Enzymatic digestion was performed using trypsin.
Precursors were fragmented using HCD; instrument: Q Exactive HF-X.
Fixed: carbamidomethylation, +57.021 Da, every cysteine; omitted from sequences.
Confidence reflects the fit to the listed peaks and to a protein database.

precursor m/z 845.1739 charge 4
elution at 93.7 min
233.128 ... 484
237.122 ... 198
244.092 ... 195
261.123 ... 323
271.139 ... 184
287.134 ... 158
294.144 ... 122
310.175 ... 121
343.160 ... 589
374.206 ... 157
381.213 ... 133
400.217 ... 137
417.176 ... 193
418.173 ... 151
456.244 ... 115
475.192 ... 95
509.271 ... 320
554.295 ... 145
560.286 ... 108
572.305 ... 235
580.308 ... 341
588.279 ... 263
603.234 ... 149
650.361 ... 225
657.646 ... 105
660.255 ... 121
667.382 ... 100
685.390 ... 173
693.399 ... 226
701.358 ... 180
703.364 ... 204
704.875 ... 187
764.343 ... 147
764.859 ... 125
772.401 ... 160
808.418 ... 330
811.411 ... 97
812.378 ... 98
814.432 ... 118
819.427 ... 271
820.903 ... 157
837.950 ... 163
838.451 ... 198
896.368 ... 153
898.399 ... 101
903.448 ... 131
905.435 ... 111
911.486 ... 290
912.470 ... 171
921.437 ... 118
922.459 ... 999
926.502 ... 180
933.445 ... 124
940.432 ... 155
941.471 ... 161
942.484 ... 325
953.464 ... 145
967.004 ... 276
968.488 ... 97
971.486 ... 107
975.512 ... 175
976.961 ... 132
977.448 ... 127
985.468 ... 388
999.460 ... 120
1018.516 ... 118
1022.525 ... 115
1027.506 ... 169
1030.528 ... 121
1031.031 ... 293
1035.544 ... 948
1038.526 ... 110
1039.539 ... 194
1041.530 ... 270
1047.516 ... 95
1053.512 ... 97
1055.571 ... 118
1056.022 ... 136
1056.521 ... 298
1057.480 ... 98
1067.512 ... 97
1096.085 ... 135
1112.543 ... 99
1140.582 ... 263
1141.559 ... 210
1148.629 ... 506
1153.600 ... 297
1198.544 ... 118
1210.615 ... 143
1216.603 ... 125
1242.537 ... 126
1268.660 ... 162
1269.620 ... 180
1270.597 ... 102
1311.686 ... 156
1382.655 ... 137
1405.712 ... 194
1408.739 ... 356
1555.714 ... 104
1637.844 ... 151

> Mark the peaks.
- 922.459: y_9
- 1035.544: y_10
- 343.160: int(IND)
- 1148.629: y_11
- 985.468: b_18^2
- 1408.739: y_13
- 580.308: y_6
- 808.418: y_8
- 509.271: y_5
- 588.279: b_6
- 704.875: y_13^2
- 271.139: b_3
- 701.358: b_7
- 772.401: b_8
- 820.903: b_15^2
- 374.206: int(PYI)
- 1311.686: y_12
- 418.173: b_4
- 381.213: y_3
- 976.961: b_18-17^2
- 903.448: b_9
- 310.175: y_2
- 1018.516: y_10-17
- 921.437: b_17^2
- 456.244: int(IIND)
- 905.435: y_9-17
- 560.286: a_6
- 1270.597: b_12
- 812.378: b_15-17^2
- 968.488: y_26^3
- 475.192: b_5

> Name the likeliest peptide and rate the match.
  AAQM(ox)GILAMMVHEQLSNQPYIINDLAGAAYK | 0.99

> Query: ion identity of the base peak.
The m/z 922.459 peak is y_9, meaning the last 9 residues (NDLAGAAYK), charge 1+.